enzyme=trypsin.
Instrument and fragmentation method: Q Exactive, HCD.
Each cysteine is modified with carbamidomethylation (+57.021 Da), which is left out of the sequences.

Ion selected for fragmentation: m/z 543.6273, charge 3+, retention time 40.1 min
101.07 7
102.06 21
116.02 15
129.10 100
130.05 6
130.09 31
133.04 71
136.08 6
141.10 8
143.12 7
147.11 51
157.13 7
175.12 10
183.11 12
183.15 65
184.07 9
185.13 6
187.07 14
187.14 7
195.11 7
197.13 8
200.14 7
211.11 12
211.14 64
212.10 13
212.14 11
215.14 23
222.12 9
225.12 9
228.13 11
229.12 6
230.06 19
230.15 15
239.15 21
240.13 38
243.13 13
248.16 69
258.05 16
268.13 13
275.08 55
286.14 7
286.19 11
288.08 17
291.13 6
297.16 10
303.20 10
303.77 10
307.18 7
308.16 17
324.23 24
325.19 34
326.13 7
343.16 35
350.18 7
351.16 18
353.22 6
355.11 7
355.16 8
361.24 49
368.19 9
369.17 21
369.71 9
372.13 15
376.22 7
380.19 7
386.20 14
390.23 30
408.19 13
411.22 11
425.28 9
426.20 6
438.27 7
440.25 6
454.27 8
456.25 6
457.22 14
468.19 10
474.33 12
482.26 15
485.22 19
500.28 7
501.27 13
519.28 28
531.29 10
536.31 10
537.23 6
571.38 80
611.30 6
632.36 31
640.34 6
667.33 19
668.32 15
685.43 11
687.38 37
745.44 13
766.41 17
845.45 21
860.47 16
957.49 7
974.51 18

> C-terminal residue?
It is lysine (K).

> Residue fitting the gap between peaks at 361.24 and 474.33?
The separation is 113.09, consistent with leucine or isoleucine (L/I) at residue mass 113.08.

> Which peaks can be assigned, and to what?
{"y1 +K": 147.11, "y2 +T": 248.16, "y3 +I": 361.24, "y4 +I": 474.33, "y5 +P": 571.38, "y5^2+": 286.19, "y6 +N": 685.43, "y7 +C": 845.45, "y9^2+ +GV": 501.27, "b3 +QKE": 386.20, "y1-H2O": 129.10, "y1-NH3": 130.09, "y2-H2O": 230.15, "b2-H2O": 239.15, "b2-NH3": 240.13, "b3-H2O": 368.19, "b3-NH3": 369.17, "b4-NH3": 482.26, "b5-NH3": 611.30, "b6-H2O": 667.33, "b6-NH3": 668.32, "b7-H2O": 766.41, "a1": 101.07, "internal EGV-H2O": 268.13, "internal EGV": 286.14, "internal PII": 324.23, "internal NPI": 325.19, "internal CNP": 372.13, "internal PIIT": 425.28, "internal NPII": 438.27, "internal CNPI": 485.22, "imm(E)": 102.06, "imm(C(cam))": 133.04}

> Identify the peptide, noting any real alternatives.
#1 QKELEGVCNPIITK (firm, 99%)
Probable second peptide in the scan: INDLIESGVK, charge 2, m/z 544.30; its peaks: b2 228.13, y3 303.20, b3 343.16, y4 390.23, b4 456.25, y5 519.28, y6 632.36, y7 745.44, y8 860.47, y9 974.51